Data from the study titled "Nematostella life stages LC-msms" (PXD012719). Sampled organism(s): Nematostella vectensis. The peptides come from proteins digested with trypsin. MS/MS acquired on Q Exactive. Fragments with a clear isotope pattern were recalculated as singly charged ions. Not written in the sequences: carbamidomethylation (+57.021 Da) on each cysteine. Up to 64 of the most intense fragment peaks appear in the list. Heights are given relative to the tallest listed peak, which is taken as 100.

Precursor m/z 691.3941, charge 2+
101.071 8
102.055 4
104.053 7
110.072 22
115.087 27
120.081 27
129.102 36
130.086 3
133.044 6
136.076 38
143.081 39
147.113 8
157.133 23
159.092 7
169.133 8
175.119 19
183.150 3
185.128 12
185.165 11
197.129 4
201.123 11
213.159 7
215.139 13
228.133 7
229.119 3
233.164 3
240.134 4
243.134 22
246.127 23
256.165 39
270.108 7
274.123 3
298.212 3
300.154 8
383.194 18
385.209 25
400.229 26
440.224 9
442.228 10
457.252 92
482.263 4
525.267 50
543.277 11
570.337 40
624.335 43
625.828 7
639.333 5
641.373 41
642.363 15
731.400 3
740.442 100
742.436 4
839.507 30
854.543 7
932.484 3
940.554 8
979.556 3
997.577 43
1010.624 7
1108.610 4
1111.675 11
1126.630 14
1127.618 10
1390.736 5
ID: [Carbamyl]-VLEGTVVAIGPGAR (90%)
Molecular formula: C60H104N18O19; Monoisotopic mass: 1380.7725 Da; Intensity explained: 68%; Bond coverage: 11 of 13; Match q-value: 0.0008; Protein match: 10 kDa heat shock protein, mitochondrial (NEMVEDRAFT_v1g178050, A7RHS8); Protein positions: 40-53; Measured neutral mass: 1380.774 Da
Annotated peaks: 102.06 -> immonium E, 115.09 -> a1, 143.08 -> b1, 157.13 -> internal-AI-CO, 175.12 -> y1, 185.13 -> internal-AI, 201.12 -> internal-TV, 215.14 -> internal-LE-CO, 243.13 -> internal-LE, 256.17 -> b2, 300.15 -> internal-LEG, 385.21 -> b3, 400.23 -> y4, 440.22 -> y5-NH3, 442.23 -> b4, 457.25 -> y5, 525.27 -> b5-H2O, 543.28 -> b5, 570.34 -> y6, 624.34 -> b6-H2O, 641.37 -> y7, 740.44 -> y8, 839.51 -> y9, 940.55 -> y10, 997.58 -> y11, 1108.61 -> y12-H2O, 1126.63 -> y12